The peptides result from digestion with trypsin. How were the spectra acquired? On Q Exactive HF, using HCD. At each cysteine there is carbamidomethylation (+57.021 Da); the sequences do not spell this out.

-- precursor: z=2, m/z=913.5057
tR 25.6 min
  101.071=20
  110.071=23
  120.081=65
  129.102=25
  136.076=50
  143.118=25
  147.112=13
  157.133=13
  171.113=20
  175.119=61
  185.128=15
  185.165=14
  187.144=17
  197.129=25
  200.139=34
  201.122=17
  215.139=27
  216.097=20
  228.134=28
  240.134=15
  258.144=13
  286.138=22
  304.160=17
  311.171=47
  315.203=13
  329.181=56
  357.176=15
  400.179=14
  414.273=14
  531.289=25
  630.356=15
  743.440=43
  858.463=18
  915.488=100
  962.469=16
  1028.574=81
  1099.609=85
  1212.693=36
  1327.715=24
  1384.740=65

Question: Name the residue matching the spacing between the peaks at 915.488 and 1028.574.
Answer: A gap of 113.086 fits leucine or isoleucine (L/I), residue mass 113.084.

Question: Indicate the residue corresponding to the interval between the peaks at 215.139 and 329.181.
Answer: Here the gap is 114.042, a match for asparagine (N) with its residue mass of 114.043.

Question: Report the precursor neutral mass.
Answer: Neutral mass: 1824.997 Da; formula: (m/z − 1.00728) × 2.

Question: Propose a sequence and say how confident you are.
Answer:
#1 LTNLGDLALGDIVNIER - 99%

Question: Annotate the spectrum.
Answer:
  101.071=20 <n/a>
  110.071=23 <n/a>
  120.081=65 <n/a>
  129.102=25 <n/a>
  136.076=50 <n/a>
  143.118=25 <internal LG-CO>
  147.112=13 <n/a>
  157.133=13 <internal LA-CO>
  171.113=20 <internal LG>
  175.119=61 <y1>
  185.128=15 <internal LA>
  185.165=14 <n/a>
  187.144=17 <a2>
  197.129=25 <b2-H2O>
  200.139=34 <internal NL-CO>
  201.122=17 <n/a>
  215.139=27 <b2>
  216.097=20 <internal TN>
  228.134=28 <internal NL>
  240.134=15 <n/a>
  258.144=13 <n/a>
  286.138=22 <internal LGD>
  304.160=17 <y2>
  311.171=47 <b3-H2O>
  315.203=13 <n/a>
  329.181=56 <b3>
  357.176=15 <internal NIE>
  400.179=14 <internal NLGD>
  414.273=14 <n/a>
  531.289=25 <y4>
  630.356=15 <y5>
  743.440=43 <y6>
  858.463=18 <y7>
  915.488=100 <y8>
  962.469=16 <n/a>
  1028.574=81 <y9>
  1099.609=85 <y10>
  1212.693=36 <y11>
  1327.715=24 <y12>
  1384.740=65 <y13>

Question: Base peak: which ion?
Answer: m/z 915.488 is y8: the last 8 residues (GDIVNIER), charge 1+.